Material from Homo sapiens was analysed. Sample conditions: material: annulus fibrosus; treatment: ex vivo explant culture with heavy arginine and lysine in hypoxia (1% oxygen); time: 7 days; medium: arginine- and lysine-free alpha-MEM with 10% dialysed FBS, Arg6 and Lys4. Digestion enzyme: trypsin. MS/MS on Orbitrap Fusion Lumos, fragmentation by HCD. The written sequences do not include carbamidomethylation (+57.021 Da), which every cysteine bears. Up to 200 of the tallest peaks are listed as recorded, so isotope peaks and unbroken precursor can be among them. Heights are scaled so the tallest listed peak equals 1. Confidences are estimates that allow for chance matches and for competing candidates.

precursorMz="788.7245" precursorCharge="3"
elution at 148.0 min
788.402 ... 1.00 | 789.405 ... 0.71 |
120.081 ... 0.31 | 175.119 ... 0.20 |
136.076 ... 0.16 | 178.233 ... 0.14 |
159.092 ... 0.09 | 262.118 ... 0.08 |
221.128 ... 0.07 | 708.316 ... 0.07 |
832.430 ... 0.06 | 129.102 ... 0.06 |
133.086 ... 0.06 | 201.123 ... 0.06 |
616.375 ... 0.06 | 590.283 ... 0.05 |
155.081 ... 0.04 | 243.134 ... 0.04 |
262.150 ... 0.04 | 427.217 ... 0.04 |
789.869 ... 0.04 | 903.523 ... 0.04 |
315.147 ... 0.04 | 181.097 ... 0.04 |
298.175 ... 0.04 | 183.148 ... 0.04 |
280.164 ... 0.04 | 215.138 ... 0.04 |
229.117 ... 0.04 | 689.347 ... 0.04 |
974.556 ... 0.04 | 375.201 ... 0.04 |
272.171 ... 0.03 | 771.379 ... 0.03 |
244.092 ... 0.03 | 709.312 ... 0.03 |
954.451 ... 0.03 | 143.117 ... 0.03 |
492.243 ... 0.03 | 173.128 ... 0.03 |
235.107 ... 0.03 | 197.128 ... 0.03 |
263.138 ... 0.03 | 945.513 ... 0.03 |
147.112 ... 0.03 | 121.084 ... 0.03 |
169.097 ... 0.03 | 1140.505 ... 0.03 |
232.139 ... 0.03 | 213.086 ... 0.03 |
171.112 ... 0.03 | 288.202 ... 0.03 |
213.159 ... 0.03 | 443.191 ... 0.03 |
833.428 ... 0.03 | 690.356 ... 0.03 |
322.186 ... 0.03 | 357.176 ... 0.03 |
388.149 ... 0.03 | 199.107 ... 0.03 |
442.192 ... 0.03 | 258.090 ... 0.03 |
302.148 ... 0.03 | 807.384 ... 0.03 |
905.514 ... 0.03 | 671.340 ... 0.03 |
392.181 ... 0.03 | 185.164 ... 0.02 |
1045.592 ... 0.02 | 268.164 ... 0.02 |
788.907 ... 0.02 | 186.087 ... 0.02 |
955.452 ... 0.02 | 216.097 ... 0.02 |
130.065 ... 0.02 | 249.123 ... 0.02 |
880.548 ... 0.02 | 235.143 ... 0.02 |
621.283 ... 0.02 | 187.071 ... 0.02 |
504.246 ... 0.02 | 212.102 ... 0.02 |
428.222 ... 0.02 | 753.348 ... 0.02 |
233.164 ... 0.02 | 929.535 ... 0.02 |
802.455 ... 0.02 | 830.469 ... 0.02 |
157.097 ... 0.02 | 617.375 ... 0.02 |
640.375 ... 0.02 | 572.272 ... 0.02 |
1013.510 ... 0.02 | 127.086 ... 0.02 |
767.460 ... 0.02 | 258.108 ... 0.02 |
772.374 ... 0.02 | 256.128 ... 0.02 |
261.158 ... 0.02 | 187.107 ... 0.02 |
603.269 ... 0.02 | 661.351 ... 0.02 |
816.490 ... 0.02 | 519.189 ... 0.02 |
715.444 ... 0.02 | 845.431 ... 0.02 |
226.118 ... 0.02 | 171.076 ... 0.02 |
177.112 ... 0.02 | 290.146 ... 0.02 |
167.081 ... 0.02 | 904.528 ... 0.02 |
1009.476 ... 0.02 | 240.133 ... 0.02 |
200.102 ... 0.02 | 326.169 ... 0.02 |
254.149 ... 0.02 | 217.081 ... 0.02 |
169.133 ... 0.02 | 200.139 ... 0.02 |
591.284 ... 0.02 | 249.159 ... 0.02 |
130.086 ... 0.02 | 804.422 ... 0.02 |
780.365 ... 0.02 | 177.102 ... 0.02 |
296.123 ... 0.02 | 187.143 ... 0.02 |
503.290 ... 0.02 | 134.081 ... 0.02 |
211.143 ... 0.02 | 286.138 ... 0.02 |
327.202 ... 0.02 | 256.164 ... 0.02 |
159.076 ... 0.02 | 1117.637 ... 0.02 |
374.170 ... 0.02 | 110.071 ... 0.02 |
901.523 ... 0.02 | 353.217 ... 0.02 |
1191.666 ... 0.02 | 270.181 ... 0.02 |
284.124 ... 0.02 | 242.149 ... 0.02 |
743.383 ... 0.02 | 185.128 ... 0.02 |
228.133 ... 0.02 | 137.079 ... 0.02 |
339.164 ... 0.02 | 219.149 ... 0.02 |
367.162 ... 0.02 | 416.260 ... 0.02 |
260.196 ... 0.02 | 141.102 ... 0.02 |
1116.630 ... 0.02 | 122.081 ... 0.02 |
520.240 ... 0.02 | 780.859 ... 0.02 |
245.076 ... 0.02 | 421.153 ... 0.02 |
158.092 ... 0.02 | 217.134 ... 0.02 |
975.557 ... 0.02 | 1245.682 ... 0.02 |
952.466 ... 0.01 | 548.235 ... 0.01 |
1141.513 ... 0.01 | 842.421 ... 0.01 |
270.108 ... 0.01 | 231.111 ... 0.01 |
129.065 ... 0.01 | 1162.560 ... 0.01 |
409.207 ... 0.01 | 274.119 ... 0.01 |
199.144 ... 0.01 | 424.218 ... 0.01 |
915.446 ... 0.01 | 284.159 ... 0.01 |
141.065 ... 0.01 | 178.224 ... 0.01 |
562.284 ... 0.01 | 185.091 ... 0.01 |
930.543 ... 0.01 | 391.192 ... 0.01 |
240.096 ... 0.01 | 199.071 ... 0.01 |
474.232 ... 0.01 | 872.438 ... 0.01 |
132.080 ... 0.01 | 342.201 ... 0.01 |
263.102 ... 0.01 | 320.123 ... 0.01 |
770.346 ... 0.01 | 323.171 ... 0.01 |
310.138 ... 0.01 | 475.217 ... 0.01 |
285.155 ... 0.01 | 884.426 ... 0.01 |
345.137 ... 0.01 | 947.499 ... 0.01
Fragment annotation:
120.081,imm F
121.084,imm F iso1
158.092,y1-NH3
175.119,y1
232.139,y2
242.149,int IAG
262.118,b2
342.201,int LEV
345.137,int GSEA
375.201,b3
416.260,y4
503.290,y5
504.246,b4
616.375,y6
617.375,y6 iso1
715.444,y7
816.490,y8
903.523,y9
904.528,y9 iso1
974.556,y10
975.557,y10 iso1
1045.592,y11
1116.630,y12
1117.637,y12 iso1
1245.682,y13
First choice: [Carbamyl]-AFLEVNEEGSEAAASTVISIAGR
Estimated probability: 85%
Modified residues: carbamylation on the N-terminus
Elemental formula: C100H162N28O38
Calculated mass: 2363.1605 Da
Precursor mass error: -3.7 ppm
Explained intensity: 15%
Backbone bonds with an ion: 15 of 22
Order taken from the database: A1-F2, V5-S10, I20-A21